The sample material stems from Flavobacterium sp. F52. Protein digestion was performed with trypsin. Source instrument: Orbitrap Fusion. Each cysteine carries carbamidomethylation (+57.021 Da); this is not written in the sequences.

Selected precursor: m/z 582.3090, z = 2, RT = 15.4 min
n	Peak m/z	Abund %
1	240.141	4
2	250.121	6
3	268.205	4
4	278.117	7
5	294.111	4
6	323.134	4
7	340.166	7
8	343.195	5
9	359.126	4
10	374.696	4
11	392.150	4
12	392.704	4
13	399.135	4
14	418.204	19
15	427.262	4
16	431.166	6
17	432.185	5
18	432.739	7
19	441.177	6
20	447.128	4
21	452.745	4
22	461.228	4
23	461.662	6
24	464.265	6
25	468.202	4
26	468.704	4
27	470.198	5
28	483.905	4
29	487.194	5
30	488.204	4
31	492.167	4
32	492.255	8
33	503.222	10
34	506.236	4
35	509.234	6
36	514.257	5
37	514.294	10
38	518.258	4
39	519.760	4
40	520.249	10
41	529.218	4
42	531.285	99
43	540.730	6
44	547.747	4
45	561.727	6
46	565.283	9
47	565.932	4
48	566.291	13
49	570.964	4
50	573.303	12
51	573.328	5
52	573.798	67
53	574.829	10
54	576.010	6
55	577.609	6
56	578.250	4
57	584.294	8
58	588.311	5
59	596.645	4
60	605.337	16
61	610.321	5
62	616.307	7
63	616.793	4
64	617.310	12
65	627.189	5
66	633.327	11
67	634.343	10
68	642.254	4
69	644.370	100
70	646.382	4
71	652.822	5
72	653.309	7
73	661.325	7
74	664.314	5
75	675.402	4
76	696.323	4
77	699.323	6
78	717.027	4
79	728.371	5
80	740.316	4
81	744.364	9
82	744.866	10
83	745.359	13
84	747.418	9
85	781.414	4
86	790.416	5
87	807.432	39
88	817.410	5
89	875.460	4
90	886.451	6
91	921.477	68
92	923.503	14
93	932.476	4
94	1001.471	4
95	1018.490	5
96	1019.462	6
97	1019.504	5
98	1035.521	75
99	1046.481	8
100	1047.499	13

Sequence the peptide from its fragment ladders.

The precursor has m/z 582.3090 and charge 2+, which gives a neutral mass of 1162.603 Da.

Series: y; read from: C-terminus; start: water plus a proton (19.018):
y ion 418.204: +399.186 = a gap of unknown composition
y ion 531.285: +113.081 = L/I
y ion 644.370: +113.085 = L/I
y ion 807.432: +163.062 = Y
y ion 921.477: +114.045 = N
y ion 1035.521: +114.044 = N
What remains between the final y ion and the whole peptide (MH+)? 128.09 = K

The b-ion series, read from the N-terminus, with a start of 1.007 (one proton):
b ion 520.249: +519.242 = a gap of unknown composition
b ion 633.327: +113.078 = L/I
b ion 875.460: +242.133 = perhaps E + L/I, or K + N (order unknown)
From the final b ion to the full peptide (MH+, water subtracted): 270.14 = perhaps N + R (order unknown)

Between the cleavages of b 875.460 and y 418.204, by the precursor mass: 129.05 = E

What the steps support is KNNYLLE[gap 270.14]; they leave the rest open. Mass does not tell L from I, so L stands for either.

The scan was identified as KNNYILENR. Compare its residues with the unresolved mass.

Gap 270.14 -> NR (270.144)
Calculated mass 1162.609 Da; observed 1162.603 Da.

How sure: 0.99
Assignments:
- b3-NH3, 340.166
- y3, 418.204
- a4, 492.255
- b4-NH3, 503.222
- y4-NH3, 514.257
- y8++, 518.258
- b4, 520.249
- y4, 531.285
- prec-H2O++, 573.303
- prec-NH3++, 573.798
- a5, 605.337
- b5-NH3, 616.307
- b5, 633.327
- y5, 644.370
- y6-NH3, 790.416
- y6, 807.432
- b7, 875.460
- y7, 921.477
- y8-NH3, 1018.490
- y8, 1035.521